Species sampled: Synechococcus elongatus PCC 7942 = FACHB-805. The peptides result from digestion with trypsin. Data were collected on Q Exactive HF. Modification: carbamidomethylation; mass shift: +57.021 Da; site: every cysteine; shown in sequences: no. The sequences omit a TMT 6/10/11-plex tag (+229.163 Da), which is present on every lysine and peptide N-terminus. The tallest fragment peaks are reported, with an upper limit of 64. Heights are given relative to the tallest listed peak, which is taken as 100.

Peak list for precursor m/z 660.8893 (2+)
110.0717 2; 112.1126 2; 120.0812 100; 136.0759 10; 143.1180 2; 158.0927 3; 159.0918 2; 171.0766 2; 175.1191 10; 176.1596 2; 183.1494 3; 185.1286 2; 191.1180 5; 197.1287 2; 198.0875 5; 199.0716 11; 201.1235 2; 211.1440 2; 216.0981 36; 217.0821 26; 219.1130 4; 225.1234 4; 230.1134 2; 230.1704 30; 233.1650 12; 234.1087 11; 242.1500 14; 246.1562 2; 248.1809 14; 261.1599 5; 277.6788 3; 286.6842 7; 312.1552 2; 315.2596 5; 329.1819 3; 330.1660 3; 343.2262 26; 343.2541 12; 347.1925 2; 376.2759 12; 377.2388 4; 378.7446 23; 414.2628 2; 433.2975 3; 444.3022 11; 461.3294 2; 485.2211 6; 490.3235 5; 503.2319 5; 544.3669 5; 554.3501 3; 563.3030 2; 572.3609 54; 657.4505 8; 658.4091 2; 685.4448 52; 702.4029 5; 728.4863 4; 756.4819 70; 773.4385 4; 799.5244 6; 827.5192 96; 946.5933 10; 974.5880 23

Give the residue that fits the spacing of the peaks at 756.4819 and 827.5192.
With a residue mass of 71.0371, alanine (A) matches the gap of 71.0373.

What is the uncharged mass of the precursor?
The m/z less the proton mass (1.00728), all multiplied by 2, is 1319.764 Da.

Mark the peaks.
imm F = 120.0812 | int LA = 185.1286 | int AF-CO = 191.1180 | y2-H2O = 216.0981 | y2-NH3 = 217.0821 | int AF = 219.1130 | int TQ = 230.1134 | intact tag = 230.1704 | int FL-CO = 233.1650 | y2 = 234.1087 | int QL = 242.1500 | int FL = 261.1599 | a1 = 315.2596 | y3-H2O = 329.1819 | y3-NH3 = 330.1660 | b1 = 343.2541 | y3 = 347.1925 | b2 = 444.3022 | a3 = 544.3669 | b3-H2O = 554.3501 | b3 = 572.3609 | a4 = 657.4505 | b4 = 685.4448 | a5 = 728.4863 | b5 = 756.4819 | a6 = 799.5244 | b6 = 827.5192 | a7 = 946.5933 | b7 = 974.5880

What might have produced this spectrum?
LTQLAAFLQS (0.99)

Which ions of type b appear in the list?
b1, b2, b3, b4, b5, b6 and b7.

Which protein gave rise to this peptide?
Anthranilate phosphoribosyltransferase (trpD, Q31LB6), residues 339 to 348 (shared; other genes: 1).

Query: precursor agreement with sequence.
The mass error is -0.9 ppm, as the calculated m/z is 660.8899.

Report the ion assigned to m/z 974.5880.
That's b7 at m/z 974.5880, in other words the first 7 residues (LTQLAAF), charge 1+.